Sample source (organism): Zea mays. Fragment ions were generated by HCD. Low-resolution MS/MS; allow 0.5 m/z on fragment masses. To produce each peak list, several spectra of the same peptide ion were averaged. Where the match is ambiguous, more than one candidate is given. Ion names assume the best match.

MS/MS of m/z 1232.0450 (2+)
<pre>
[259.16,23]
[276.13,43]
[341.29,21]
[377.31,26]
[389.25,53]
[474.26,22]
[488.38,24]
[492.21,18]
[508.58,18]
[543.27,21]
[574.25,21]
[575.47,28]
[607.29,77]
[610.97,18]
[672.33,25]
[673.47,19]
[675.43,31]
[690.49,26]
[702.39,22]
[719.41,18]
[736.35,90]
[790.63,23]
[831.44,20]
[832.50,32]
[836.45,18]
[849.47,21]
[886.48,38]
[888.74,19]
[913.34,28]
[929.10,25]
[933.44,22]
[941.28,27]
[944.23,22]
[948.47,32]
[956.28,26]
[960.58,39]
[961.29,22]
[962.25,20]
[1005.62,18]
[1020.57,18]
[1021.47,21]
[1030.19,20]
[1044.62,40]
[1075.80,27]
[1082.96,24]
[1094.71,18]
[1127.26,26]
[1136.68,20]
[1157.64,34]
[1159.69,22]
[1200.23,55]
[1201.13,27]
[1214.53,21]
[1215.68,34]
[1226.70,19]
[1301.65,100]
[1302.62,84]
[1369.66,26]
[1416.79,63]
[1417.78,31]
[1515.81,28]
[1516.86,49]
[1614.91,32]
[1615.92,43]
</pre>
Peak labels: y3 +IEK at 389.25, y4 +V at 488.38, y5 +S at 575.47, y6 +D at 690.49, y8 +NE at 933.44, y9 +S at 1020.57, y10 +H at 1157.64, y12 +GS at 1301.65, y13 +D at 1416.79, y14 +V at 1515.81, y15 +V at 1614.91, y17^2+ +EI at 929.10, b3 +M(ox)QT at 377.31, b4 +D at 492.21, b5 +D at 607.29, b6 +E at 736.35, b7 +I at 849.47, b8 +V at 948.47, y11-H2O at 1226.70, b2-NH3 at 259.16, b4-H2O at 474.26, b6-NH3 at 719.41, b7-H2O at 831.44, b2 or y2 at 276.13, y20^2+ or b20^2+ at 1094.71, y12 13C at 1302.62, y13 13C at 1417.78
Sequence: M(ox)QTDDEIVVDGSHSNEDSVIEK - almost certain
Mods: oxidation on M1; Calculated mass: 2462.0755 Da; Matched intensity: 50%; Cleavages seen: 15 of 21; Order taken from the database: M1-T3, G11-S12, N15-E16, I20-K22